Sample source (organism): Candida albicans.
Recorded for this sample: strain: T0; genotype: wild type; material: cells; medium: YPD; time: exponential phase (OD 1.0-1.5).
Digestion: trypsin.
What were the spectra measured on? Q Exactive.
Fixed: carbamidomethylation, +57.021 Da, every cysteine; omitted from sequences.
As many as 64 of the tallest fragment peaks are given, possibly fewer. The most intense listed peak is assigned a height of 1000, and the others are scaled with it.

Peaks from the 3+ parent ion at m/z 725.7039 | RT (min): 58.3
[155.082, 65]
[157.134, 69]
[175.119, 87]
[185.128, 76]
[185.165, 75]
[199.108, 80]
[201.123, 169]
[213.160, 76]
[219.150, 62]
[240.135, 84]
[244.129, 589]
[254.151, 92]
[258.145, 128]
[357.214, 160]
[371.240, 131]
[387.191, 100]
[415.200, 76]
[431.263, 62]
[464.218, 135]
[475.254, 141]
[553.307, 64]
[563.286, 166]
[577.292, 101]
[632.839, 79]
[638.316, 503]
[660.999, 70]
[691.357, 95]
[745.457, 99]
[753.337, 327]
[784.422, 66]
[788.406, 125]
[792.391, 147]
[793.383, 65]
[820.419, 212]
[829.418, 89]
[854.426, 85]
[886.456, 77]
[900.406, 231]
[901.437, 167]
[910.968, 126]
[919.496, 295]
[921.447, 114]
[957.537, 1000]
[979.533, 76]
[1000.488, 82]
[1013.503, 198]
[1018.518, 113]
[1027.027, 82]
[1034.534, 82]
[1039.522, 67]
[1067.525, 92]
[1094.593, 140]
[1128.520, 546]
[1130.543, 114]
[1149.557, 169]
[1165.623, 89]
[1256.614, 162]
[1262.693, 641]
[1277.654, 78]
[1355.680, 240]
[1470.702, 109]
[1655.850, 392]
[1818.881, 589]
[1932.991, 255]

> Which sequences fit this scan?
SGVIYGKDVKDLFDYAQEK [0.99]

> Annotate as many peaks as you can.
m/z 185.165: internal-VI-CO
m/z 213.160: internal-VI
m/z 244.129: b3
m/z 258.145: y2-H2O
m/z 357.214: b4
m/z 387.191: y3-NH3
m/z 475.254: y4
m/z 577.292: b6
m/z 638.316: y5
m/z 753.337: y6
m/z 820.419: b8
m/z 886.456: b16^2
m/z 900.406: y7
m/z 901.437: y15-NH3^2
m/z 919.496: b9
m/z 1013.503: y8
m/z 1128.520: y9
m/z 1256.614: y10
m/z 1355.680: y11
m/z 1470.702: y12
m/z 1655.850: y14
m/z 1818.881: y15

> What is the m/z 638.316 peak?
For m/z 638.316, the assignment is y5: the last 5 residues (YAQEK), charge 1+.

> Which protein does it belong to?
Fructose-bisphosphate aldolase (FBA1, Q9URB4), residues 10 to 28.

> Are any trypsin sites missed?
Missed cleavage count: 2; located after K7 and K10.

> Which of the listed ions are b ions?
b3, b4, b6, b8, b9 and b16.